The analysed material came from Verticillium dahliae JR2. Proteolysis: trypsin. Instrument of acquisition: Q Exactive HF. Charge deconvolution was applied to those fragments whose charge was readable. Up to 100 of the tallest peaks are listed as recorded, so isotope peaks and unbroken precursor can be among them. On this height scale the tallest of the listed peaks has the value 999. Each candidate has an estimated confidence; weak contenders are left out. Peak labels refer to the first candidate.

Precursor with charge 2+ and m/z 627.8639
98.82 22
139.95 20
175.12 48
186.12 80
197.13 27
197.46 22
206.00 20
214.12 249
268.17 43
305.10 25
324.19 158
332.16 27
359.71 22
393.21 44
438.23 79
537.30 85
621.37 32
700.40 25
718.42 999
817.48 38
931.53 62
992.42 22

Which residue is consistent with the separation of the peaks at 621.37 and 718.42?
That is a gap of 97.05, so it matches proline (P) (residue mass 97.05).

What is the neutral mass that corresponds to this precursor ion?
Result 1253.713 Da; calc: (m/z − 1.00728) × 2.

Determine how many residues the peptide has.
It contains 11 residues.

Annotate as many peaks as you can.
m/z 175.12: y1
m/z 621.37: y5
m/z 718.42: y6
m/z 931.53: y8
m/z 324.19: b3
m/z 438.23: b4
m/z 537.30: b5
m/z 197.13: a2
m/z 186.12: internal-VN-CO
m/z 214.12: internal-VN
m/z 332.16: internal-PSF

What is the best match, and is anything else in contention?
[-17.0265]-QIVNVPSFIVR [99%]

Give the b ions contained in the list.
b3, b4 and b5.

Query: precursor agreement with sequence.
By calculation the m/z is 627.8639, which means an error of 0.0 ppm.

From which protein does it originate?
Uncharacterized protein (BJF96_g8704, A0A2J8BT39), residues 137 to 147.